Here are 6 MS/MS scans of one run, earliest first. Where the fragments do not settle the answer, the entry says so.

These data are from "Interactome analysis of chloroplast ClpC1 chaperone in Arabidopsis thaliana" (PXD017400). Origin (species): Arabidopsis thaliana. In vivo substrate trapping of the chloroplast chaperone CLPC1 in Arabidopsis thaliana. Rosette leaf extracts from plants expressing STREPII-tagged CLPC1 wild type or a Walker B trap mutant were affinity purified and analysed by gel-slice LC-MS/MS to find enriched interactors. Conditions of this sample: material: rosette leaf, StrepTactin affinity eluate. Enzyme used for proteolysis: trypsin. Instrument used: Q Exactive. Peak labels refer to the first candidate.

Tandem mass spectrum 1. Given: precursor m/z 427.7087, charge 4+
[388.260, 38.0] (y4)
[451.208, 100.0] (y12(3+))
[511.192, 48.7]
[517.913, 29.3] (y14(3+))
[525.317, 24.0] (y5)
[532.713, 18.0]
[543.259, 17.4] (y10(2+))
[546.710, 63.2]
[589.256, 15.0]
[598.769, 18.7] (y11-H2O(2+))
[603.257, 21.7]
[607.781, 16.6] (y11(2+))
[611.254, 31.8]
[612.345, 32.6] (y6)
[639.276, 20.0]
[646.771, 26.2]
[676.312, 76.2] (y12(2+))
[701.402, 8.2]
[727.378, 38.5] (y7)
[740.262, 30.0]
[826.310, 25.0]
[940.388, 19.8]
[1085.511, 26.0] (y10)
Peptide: GVTVHEGDWDSHGAIK [0.99]
Chemical formula: C74H110N22O25; Calculated mass: 1706.8012 Da; Error: +2.6 ppm

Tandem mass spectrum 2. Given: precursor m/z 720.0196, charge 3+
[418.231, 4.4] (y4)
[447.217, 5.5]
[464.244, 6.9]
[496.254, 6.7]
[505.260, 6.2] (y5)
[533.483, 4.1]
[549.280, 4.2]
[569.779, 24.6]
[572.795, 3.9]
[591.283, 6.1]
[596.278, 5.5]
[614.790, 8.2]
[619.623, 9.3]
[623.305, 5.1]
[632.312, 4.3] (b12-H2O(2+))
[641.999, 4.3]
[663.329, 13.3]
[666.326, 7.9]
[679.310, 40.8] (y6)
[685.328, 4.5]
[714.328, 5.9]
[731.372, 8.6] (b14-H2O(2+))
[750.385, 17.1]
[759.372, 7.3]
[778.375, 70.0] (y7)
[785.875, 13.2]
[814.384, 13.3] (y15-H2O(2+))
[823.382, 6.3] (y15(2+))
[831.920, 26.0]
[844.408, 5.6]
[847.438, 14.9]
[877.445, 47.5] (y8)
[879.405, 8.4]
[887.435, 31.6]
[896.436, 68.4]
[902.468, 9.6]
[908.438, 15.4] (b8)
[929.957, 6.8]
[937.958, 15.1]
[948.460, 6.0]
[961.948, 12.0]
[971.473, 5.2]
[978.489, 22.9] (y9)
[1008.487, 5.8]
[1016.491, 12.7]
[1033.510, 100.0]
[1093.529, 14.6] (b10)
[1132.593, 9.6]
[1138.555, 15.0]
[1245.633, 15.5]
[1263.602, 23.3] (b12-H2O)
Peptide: VTNVVHEEANSTVVC(pam)SDGVK [0.40]

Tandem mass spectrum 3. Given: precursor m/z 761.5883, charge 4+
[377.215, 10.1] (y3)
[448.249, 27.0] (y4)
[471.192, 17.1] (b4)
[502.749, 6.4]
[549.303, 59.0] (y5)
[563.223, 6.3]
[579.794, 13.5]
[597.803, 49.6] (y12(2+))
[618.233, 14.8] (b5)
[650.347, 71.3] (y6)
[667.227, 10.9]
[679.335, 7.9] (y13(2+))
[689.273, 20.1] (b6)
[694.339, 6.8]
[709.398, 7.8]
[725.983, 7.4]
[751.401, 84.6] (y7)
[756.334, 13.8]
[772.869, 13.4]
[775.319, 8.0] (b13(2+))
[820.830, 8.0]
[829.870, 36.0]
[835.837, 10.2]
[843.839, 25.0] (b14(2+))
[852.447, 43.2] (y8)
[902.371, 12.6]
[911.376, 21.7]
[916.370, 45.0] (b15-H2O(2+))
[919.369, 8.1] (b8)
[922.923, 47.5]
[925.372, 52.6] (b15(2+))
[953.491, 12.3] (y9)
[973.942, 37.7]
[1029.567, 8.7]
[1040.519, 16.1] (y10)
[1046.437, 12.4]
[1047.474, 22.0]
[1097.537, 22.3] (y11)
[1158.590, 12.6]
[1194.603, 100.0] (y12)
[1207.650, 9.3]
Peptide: (fo)-HTFGM(ox)ATEEEDKEHYPGSTTTTTATTR [0.75] / HT(fo)FGM(ox)ATEEEDKEHYPGSTTTTTATTR [0.15]
Positional isomers that this scan does not fully resolve.

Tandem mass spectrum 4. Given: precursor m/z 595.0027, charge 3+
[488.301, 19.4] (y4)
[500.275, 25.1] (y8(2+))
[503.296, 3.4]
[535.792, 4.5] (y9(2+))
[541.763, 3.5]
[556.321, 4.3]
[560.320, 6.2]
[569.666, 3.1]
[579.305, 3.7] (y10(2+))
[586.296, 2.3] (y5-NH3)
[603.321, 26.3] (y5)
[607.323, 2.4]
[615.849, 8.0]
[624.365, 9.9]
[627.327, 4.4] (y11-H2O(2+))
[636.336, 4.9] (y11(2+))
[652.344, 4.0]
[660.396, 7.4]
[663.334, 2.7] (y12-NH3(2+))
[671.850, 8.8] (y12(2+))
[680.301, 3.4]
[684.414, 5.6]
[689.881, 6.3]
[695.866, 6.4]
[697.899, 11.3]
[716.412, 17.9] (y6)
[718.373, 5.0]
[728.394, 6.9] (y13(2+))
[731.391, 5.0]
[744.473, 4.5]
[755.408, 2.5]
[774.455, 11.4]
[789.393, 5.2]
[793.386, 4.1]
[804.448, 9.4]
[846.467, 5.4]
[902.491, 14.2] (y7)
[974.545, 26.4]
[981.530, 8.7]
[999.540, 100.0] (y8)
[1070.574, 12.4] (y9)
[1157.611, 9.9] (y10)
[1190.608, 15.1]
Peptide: TIILANSAPWIN(deam)GKQR [0.98]
Chemical formula: C80H131N23O23; Calculated mass: 1781.9788 Da; Error: +4.2 ppm

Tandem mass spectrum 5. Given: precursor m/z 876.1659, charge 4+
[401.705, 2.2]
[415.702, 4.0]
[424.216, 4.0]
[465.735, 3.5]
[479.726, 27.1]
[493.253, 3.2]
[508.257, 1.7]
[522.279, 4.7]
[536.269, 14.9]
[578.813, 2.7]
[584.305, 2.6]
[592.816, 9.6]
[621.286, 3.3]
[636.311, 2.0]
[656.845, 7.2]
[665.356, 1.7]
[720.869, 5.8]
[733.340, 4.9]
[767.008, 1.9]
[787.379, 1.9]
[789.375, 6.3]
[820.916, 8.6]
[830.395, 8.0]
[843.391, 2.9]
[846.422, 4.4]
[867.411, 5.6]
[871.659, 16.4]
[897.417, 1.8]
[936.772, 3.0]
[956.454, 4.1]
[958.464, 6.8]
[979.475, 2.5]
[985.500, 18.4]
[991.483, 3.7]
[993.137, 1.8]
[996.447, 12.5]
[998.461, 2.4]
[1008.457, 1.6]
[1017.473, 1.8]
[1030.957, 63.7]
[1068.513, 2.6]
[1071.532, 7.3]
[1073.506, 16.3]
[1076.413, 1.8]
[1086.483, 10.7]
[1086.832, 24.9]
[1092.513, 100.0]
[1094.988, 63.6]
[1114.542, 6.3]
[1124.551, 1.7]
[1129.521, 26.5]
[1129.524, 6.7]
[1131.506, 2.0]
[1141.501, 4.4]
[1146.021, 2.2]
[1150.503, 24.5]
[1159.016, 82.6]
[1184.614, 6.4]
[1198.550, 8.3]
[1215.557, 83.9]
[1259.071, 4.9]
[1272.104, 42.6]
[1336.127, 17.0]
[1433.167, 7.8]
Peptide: no reliable match

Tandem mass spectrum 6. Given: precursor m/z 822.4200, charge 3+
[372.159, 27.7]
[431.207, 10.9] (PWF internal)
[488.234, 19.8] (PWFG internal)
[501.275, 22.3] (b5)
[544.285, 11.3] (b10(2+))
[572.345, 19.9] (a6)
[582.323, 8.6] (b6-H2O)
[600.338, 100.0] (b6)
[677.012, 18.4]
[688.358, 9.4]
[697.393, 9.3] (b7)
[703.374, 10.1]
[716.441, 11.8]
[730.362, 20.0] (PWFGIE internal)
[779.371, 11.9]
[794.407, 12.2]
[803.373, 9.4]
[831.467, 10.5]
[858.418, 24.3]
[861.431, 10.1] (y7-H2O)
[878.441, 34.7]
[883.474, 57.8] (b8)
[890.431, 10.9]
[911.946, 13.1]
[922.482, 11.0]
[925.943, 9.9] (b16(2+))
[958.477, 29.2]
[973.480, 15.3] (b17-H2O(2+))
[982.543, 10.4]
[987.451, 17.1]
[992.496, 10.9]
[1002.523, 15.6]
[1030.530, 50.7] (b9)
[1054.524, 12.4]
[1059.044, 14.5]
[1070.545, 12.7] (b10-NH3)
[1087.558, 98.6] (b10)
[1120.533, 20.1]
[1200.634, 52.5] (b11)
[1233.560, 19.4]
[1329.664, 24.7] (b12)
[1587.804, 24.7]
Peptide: KVSGEVPWFGIEQEYTLLQQN [0.90]
Chemical formula: C113H169N27O35; Calculated mass: 2464.2274 Da; Error: +4.3 ppm